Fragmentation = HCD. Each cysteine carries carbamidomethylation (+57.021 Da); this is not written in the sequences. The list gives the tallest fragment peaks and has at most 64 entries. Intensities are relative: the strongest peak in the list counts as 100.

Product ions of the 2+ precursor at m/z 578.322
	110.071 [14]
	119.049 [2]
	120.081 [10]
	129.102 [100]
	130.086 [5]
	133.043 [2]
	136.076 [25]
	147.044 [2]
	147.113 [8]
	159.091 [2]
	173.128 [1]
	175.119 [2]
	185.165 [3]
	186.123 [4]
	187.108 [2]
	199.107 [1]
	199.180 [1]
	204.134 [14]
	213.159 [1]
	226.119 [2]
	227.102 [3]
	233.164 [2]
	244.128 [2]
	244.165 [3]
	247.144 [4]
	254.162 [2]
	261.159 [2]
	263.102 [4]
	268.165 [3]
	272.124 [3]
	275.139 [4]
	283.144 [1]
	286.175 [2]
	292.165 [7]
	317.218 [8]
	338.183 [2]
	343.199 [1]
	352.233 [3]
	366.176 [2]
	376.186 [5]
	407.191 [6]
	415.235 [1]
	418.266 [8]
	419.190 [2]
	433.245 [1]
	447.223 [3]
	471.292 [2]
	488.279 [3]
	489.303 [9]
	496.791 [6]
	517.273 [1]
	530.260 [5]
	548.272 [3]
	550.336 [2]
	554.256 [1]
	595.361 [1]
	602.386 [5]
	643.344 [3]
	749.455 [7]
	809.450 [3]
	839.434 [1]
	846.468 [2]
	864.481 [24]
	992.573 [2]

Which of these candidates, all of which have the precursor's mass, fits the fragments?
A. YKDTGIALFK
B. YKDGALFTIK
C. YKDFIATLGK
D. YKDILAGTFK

The answer is C, YKDFIATLGK.

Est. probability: 0.99
Peak annotations: 120.08 = immonium F, 129.10 = y1-H2O, 130.09 = y1-NH3, 136.08 = immonium Y, 147.11 = y1, 186.12 = y2-H2O, 187.11 = y2-NH3, 204.13 = y2, 233.16 = internal-FI-CO, 244.13 = internal-KD, 261.16 = internal-FI, 263.10 = internal-DF, 268.17 = internal-IAT-H2O, 275.14 = b2-NH3, 286.18 = internal-IAT, 292.17 = b2, 317.22 = y3, 343.20 = internal-ATLG, 376.19 = internal-DFI, 407.19 = b3, 418.27 = y4, 433.25 = internal-FIAT, 447.22 = internal-DFIA, 471.29 = y5-H2O, 488.28 = y9-NH3(2+), 489.30 = y5, 496.79 = y9(2+), 554.26 = b4, 602.39 = y6, 749.46 = y7, 839.43 = b7, 846.47 = y8-H2O, 864.48 = y8, 992.57 = y9